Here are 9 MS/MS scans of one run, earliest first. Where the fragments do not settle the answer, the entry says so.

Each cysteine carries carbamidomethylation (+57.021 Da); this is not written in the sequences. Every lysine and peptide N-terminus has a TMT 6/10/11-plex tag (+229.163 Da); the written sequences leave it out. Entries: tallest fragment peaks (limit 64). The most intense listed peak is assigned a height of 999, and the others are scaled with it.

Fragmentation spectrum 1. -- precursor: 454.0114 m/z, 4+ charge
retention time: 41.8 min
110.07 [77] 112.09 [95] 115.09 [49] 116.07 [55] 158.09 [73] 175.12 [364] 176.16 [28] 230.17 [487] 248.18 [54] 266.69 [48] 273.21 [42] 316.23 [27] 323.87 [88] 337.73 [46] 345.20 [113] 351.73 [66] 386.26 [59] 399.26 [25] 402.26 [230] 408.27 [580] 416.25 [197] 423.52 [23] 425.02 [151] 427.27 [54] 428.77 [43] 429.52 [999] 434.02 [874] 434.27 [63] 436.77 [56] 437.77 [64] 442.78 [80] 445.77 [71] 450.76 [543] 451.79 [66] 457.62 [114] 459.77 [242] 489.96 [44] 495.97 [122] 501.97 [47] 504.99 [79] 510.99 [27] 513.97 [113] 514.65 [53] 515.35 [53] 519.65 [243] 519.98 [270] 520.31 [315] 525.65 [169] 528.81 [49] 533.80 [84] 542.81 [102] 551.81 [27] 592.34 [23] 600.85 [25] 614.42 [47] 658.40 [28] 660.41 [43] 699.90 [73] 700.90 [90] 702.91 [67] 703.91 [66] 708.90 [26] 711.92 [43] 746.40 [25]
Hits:
1. DKES(ph)PSVKR (probable)
Formula: C67[13C]12H137N17[15N]3O25P
Cleavages seen: 7 of 8
Ion assignments:
mz,ion
429.52,prec-H3PO4++++
408.27,y5++
450.76,b4-H3PO4++
230.17,whole tag
175.12,y1+
416.25,b3++
345.20,b1+
542.81,b6-H3PO4++
112.09,R-NH3 immonium
442.78,y6-H3PO4++
158.09,y1-NH3+
351.73,b2++
515.35,y2-NH3+
266.69,y2++
614.42,y3-NH3+
316.23,y3++
399.26,y5-H2O++
592.34,b7-H3PO4++

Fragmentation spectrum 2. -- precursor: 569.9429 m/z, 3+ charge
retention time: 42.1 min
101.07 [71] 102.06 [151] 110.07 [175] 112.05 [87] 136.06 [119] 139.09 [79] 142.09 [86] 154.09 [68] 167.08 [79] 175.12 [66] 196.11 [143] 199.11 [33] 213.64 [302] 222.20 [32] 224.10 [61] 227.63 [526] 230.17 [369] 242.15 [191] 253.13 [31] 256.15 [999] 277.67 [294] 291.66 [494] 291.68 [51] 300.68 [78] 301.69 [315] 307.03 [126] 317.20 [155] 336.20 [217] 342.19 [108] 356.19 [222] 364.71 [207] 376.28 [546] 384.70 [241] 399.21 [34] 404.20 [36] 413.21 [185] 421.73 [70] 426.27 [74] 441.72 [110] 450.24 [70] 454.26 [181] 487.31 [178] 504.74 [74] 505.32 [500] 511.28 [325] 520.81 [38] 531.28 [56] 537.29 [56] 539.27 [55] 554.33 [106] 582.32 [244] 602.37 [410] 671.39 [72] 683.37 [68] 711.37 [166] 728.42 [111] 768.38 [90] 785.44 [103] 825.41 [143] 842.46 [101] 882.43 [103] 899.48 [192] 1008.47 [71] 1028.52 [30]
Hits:
1. SHGAEGGGGS(ph)PEK (confident)
Formula: C62[13C]8H113N18[15N]2O27P
Cleavages seen: 11 of 12
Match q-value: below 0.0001
Ion assignments:
mz,ion
256.15,b3++
376.28,y1+
227.63,b2++
505.32,y2+
291.66,b4++
602.37,y3+
230.17,whole tag
511.28,b3+
301.69,y3++
582.32,b4+
384.70,b6++
356.19,b5++
336.20,y4-H3PO4++
364.71,y5-H3PO4++
899.48,y8-H3PO4+
413.21,b7++
454.26,b2+
487.31,y2-H2O+
110.07,H immonium
711.37,b5+
317.20,b1+
102.06,E immonium
825.41,b7+
728.42,y5-H3PO4+
441.72,b8++
554.33,a4+
882.43,b8+
785.44,y6-H3PO4+
842.46,y7-H3PO4+
768.38,b6+
504.74,b10-H3PO4++
426.27,a2+
671.39,y4-H3PO4+
1008.47,b10-H3PO4+
450.24,y8-H3PO4++
421.73,y7-H3PO4++
683.37,a5+
537.29,prec-H3PO4+++
404.20,b7-H2O++
1028.52,y9-H3PO4+

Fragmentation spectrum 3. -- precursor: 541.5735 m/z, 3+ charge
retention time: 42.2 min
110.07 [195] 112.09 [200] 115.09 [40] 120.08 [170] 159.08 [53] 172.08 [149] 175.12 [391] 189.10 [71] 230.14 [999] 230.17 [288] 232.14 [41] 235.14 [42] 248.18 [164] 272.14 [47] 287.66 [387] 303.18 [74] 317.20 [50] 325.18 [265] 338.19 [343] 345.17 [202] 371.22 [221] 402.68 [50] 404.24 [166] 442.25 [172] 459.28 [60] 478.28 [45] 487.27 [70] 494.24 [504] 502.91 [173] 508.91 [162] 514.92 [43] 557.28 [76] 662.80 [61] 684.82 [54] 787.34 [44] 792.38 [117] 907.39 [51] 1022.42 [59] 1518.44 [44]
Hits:
1. SST(ph)SFDDDAGRR (possible)
2. SSTS(ph)FDDDAGRR (unlikely)
The fragments leave the site open.
Ion assignments, taking the likeliest candidate:
mz,ion
230.14,y4++
175.12,y1+
287.66,y5++
230.17,whole tag
371.22,y3-NH3+
345.17,y6++
112.09,R-NH3 immonium
442.25,y4-NH3+
120.08,F immonium
404.24,b2+
508.91,prec-H3PO4+++
557.28,y5-NH3+
487.27,b3-H3PO4+
459.28,y4+
402.68,y7++
317.20,b1+
787.34,y7-NH3+

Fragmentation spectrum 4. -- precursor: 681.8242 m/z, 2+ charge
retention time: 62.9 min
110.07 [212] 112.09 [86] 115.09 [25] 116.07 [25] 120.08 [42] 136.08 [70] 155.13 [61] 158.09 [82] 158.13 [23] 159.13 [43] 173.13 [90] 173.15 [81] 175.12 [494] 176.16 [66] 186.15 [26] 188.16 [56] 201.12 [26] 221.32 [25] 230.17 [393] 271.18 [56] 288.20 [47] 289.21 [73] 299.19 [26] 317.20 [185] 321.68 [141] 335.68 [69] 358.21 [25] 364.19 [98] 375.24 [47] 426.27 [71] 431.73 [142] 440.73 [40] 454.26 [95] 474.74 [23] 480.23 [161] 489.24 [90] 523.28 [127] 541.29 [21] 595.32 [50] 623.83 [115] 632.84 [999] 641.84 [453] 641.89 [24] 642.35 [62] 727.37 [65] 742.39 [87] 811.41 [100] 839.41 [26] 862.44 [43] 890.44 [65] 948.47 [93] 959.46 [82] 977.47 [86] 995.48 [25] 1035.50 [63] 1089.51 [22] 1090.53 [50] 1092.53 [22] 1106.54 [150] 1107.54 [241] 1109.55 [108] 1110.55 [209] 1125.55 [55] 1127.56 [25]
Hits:
1. SHS(ph)FGYSIR (confident)
Formula: C55[13C]4H89N15[15N]O19P
Cleavages seen: 7 of 8
Ion assignments:
mz,ion
632.84,prec-H3PO4++
175.12,y1+
230.17,whole tag
110.07,H immonium
317.20,b1+
523.28,b3-H3PO4+
811.41,y7-H3PO4+
364.19,b5-H3PO4++
454.26,b2+
948.47,y8-H3PO4+
173.13,int SI-CO
489.24,b7-H3PO4++
742.39,y6+
112.09,R-NH3 immonium
977.47,b7-H3PO4+
158.09,y1-NH3+
289.21,a1+
426.27,a2+
136.08,Y immonium
335.68,b4-H3PO4++
727.37,b5-H3PO4+
890.44,b6-H3PO4+
271.18,y2-NH3+
595.32,y5+
288.20,y2+
375.24,y3+
120.08,F immonium
201.12,int SI
358.21,y3-NH3+
474.74,y8-H3PO4++

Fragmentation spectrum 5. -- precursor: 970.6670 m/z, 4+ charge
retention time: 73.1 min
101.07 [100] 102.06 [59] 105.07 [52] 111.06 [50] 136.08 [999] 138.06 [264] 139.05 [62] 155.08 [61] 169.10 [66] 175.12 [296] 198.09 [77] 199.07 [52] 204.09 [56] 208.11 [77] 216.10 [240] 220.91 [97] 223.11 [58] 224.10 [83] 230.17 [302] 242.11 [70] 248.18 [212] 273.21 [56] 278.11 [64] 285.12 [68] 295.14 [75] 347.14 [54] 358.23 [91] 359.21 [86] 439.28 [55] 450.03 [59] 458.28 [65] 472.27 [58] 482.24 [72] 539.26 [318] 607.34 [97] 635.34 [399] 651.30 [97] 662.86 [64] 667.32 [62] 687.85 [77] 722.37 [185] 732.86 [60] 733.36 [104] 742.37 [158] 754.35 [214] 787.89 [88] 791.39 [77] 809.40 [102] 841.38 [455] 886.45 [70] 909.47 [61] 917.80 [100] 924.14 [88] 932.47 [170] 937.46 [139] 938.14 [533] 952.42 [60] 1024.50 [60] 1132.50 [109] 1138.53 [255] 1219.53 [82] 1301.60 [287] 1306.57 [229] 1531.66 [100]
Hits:
1. QGGYSSQSNYSS(ph)PGSSQSYSGPASSYQSSQGGYSR (possible)
2. QGGYSSQSNYS(ph)SPGSSQSYSGPASSYQSSQGGYSR (unlikely)
3. QGGYSSQSNYSSPGS(ph)SQSYSGPASSYQSSQGGYSR (unlikely)
4. QGGYSSQSNYSSPGSSQSYS(ph)GPASSYQSSQGGYSR (unlikely)
The fragments leave the site open.
Ion assignments, taking the likeliest candidate:
mz,ion
136.08,Y immonium
841.38,y8+
635.34,b4+
539.26,y5+
230.17,whole tag
175.12,y1+
1301.60,b10+
1138.53,b9+
216.10,int SQ
1306.57,y12+
754.35,y7+
722.37,b5+
937.46,b7+
1132.50,y10+
809.40,b6+
101.07,Q immonium
607.34,a4+
358.23,b1+
224.10,int PGS-H2O
1219.53,y11+
198.09,int SQ-H2O
791.39,b6-H2O+
482.24,y4+
242.11,int PGS
169.10,int PA
278.11,int NY
667.32,y6+
909.47,a7+
155.08,int PG
952.42,y9-NH3+
1024.50,b8+
472.27,b3+

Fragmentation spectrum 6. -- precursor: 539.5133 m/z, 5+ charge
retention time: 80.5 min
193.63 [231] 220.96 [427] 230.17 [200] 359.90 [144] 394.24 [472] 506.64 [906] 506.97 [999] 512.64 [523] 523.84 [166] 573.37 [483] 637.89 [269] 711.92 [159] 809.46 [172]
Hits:
1. S(ph)PAEAKSPIEVKSPEK (possible)
2. SPAEAKS(ph)PIEVKSPEK (unlikely)
The fragments leave the site open.
Ion assignments, taking the likeliest candidate:
mz,ion
573.37,y6++
637.89,y7++
230.17,whole tag
523.84,y5++

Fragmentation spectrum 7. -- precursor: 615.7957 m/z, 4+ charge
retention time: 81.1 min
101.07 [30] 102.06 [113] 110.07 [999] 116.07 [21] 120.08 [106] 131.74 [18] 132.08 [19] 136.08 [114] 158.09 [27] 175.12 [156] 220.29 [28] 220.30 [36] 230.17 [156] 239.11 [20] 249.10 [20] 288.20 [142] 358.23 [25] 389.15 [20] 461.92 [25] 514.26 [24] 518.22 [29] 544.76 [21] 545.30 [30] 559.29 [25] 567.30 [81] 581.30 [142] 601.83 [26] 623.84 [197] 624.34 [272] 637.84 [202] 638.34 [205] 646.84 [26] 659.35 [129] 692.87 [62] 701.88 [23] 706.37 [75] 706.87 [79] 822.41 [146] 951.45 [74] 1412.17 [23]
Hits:
1. QS(ph)FNSRETLHEYNQELR (possible)
2. QSFNS(ph)RETLHEYNQELR (unlikely)
3. QSFNSRET(ph)LHEYNQELR (unlikely)
The fragments leave the site open.
Ion assignments, taking the likeliest candidate:
mz,ion
110.07,H immonium
638.34,b9-H3PO4++ isotope
637.84,b9-H3PO4++
175.12,y1+
230.17,whole tag
822.41,y6+
288.20,y2+
581.30,b8-H3PO4++
659.35,y5+
136.08,Y immonium
102.06,E immonium
120.08,F immonium
706.87,b10-H3PO4++ isotope
706.37,b10-H3PO4++
951.45,y7+
101.07,Q immonium
545.30,y4+
158.09,y1-NH3+
358.23,b1+
544.76,y8++

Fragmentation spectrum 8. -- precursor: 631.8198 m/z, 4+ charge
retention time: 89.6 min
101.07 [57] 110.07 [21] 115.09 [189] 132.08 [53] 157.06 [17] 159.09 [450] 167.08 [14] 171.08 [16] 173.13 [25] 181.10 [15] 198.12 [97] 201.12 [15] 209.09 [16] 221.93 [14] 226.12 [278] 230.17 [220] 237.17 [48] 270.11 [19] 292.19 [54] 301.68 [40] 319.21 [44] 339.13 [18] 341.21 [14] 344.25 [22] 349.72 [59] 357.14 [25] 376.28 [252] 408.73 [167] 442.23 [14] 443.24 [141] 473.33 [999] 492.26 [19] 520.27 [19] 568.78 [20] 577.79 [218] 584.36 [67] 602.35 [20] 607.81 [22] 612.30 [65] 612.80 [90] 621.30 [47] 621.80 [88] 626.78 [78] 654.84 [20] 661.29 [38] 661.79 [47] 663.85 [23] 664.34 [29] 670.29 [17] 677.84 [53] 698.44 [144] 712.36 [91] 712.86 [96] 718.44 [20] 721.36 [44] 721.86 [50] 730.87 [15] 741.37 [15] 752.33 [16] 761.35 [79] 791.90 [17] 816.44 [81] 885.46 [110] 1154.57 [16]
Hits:
1. RSEVDS(ph)PGDSLSWTPQPK (confident)
Formula: C101[13C]8H173N26[15N]2O38P
Cleavages seen: 7 of 17
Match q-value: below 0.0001
Ion assignments:
mz,ion
473.33,y2+
159.09,W immonium
226.12,int PQ
376.28,y1+
230.17,whole tag
577.79,b9-H3PO4++
408.73,b5++
698.44,y4+
443.24,b6-H3PO4++
885.46,b6-H3PO4+
198.12,int PQ-CO
816.44,b5+
761.35,b12-H2O++
626.78,b9++
584.36,y3-NH3+
349.72,y4++
101.07,Q immonium
677.84,b11-H3PO4++
721.86,b12-H3PO4++ isotope
237.17,y2++
661.79,b10-H2O++ isotope
621.30,b10-H3PO4++
721.36,b12-H3PO4++
301.68,b3++
661.29,b10-H2O++
173.13,int SL-CO
357.14,int PGDS
602.35,b3+
520.27,b8-H3PO4++
270.11,int PGD
670.29,b10++
1154.57,b9-H3PO4+
201.12,int SL
341.21,y4-NH3++

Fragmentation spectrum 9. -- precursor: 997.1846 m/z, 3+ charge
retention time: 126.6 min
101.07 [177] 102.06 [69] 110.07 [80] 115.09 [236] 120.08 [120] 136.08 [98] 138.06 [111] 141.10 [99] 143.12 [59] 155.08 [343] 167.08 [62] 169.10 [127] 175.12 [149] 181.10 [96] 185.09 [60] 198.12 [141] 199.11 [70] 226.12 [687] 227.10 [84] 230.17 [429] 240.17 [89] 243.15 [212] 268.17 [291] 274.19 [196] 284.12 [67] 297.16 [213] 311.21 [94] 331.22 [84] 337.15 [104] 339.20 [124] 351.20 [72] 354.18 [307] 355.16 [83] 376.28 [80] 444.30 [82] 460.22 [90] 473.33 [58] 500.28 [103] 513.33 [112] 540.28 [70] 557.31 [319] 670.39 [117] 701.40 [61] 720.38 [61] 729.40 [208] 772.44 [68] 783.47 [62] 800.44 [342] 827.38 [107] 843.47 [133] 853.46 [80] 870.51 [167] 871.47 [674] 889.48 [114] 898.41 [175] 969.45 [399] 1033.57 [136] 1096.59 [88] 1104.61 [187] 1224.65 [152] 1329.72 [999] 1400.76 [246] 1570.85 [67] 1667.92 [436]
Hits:
1. TLS(ph)SEAAPQQPGLAPQAYSLIGPEVR (likely)
2. TLSS(ph)EAAPQQPGLAPQAYSLIGPEVR (unlikely)
The fragments leave the site open.
Ion assignments, taking the likeliest candidate:
mz,ion
1329.72,y12+
226.12,int PQ
871.47,b7-H3PO4+
1667.92,y16+
230.17,whole tag
969.45,b7+
155.08,int PG
800.44,b6-H3PO4+
557.31,y5+
354.18,int PQQ
268.17,int PGL
1400.76,y13+
297.16,int APQ
729.40,b5-H3PO4+
274.19,y2+
1104.61,y10+
101.07,Q immonium
898.41,b6+
870.51,y8+
1224.65,b10-H3PO4+
175.12,y1+
198.12,int PQ-CO
1033.57,y9+
169.10,int AP
339.20,int PGLA
670.39,y6+
889.48,y17-H2O++
513.33,b3-H3PO4+
827.38,b5+
500.28,y4+
141.10,int AP-CO
136.08,Y immonium
460.22,int PQAY
1096.59,b9-H3PO4+
227.10,int PE
331.22,b1+
444.30,b2+
199.11,int PE-CO
540.28,y5-NH3+
102.06,E immonium
284.12,int GPE
1570.85,y15+
783.47,y7+

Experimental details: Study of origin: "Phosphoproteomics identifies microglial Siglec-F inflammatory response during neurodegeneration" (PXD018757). Sample origin: Mus musculus. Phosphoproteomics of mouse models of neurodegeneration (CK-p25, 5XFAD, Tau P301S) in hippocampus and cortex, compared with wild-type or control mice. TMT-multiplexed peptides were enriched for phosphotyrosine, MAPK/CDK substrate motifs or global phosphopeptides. Experimental condition: method: TMT labelled, phosphopeptide enrichment, LC-MS/MS. Proteolytic enzyme: trypsin. Fragmentation | HCD.